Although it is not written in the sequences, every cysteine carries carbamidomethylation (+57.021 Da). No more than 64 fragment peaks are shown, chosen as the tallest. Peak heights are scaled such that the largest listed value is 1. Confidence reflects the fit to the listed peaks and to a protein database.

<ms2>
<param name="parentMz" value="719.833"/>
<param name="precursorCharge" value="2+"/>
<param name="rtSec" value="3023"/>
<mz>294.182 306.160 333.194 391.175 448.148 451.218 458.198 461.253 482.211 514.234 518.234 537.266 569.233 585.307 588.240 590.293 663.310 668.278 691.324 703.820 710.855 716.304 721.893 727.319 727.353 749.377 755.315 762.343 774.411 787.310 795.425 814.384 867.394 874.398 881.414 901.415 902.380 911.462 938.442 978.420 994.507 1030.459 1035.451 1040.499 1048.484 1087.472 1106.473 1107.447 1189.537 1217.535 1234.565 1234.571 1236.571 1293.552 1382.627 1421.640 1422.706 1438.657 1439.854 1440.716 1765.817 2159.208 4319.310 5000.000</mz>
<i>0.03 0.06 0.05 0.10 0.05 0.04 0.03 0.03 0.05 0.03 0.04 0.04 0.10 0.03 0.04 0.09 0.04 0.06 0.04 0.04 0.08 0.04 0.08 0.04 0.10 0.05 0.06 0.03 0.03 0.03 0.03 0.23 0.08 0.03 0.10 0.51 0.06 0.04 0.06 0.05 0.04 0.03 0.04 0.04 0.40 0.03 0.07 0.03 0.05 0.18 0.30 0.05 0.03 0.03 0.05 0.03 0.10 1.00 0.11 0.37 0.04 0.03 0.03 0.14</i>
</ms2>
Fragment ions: 333.194: y2 +WK, 461.253: y3 +Q, 590.293: y4 +E, 727.353: y5 +H, 814.384: y6 +S, 901.415: y7 +S, 451.218: y7++, 1048.484: y8 +F, 1234.565: y9 +W, 691.324: y10++ +F, 391.175: b3 +GFW, 978.420: b8, 1106.473: b9 +Q, 1030.459: y8-H2O, 1217.535: y9-NH3, 1438.657: prec
Top hit: GFWFSSHEQWK (confidence 99%)
Mods: none
Elemental formula: C70H87N17O17
Calculated mass: 1437.6466 Da
Cleavages seen: 9 of 10
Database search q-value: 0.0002
Order not fixed by the main ion series: W10-K11

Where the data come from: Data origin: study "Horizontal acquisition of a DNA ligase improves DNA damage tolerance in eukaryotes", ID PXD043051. The material is from Adineta vaga. The sample: material: whole animal soluble protein extract. Protease for the digest: trypsin. Spectrometer: timsTOF Pro.